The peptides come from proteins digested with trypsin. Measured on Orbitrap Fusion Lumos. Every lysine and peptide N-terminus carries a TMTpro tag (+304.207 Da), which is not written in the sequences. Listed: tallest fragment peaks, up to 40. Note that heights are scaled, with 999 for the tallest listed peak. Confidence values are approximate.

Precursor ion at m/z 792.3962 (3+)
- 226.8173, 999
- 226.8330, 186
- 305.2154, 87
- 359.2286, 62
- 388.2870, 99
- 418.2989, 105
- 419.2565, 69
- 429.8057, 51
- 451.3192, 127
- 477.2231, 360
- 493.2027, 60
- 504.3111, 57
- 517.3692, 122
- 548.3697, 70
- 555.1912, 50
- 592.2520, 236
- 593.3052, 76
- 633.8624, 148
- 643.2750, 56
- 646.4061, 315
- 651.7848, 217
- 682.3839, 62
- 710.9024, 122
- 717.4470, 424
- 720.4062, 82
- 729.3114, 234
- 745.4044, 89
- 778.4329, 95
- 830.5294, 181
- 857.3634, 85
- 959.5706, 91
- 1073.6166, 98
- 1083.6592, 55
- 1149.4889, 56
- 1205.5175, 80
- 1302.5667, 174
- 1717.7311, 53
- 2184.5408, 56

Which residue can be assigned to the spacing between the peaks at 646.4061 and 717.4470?
Here the gap is 71.0409, a match for alanine (A) with its residue mass of 71.0371.

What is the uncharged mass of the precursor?
With 1.00728 as the proton mass, (m/z − 1.00728) × 3 = 2374.167 Da.

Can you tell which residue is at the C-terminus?
R = arginine.

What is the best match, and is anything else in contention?
IVEALENPGGAYQHNGMDR, 99%

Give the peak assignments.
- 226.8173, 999 [unknown]
- 226.8330, 186 [unknown]
- 305.2154, 87 [tag ion]
- 359.2286, 62 [unknown]
- 388.2870, 99 [unknown]
- 418.2989, 105 [b1]
- 419.2565, 69 [unknown]
- 429.8057, 51 [unknown]
- 451.3192, 127 [unknown]
- 477.2231, 360 [unknown]
- 493.2027, 60 [unknown]
- 504.3111, 57 [unknown]
- 517.3692, 122 [b2]
- 548.3697, 70 [unknown]
- 555.1912, 50 [unknown]
- 592.2520, 236 [y5]
- 593.3052, 76 [unknown]
- 633.8624, 148 [unknown]
- 643.2750, 56 [y12-NH3++]
- 646.4061, 315 [b3]
- 651.7848, 217 [y12++]
- 682.3839, 62 [unknown]
- 710.9024, 122 [unknown]
- 717.4470, 424 [b4]
- 720.4062, 82 [unknown]
- 729.3114, 234 [y6]
- 745.4044, 89 [unknown]
- 778.4329, 95 [unknown]
- 830.5294, 181 [b5]
- 857.3634, 85 [y7]
- 959.5706, 91 [b6]
- 1073.6166, 98 [b7]
- 1083.6592, 55 [unknown]
- 1149.4889, 56 [unknown]
- 1205.5175, 80 [y11]
- 1302.5667, 174 [y12]
- 1717.7311, 53 [unknown]
- 2184.5408, 56 [unknown]

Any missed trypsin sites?
None present.

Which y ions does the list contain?
y5, y6, y7, y11 and y12.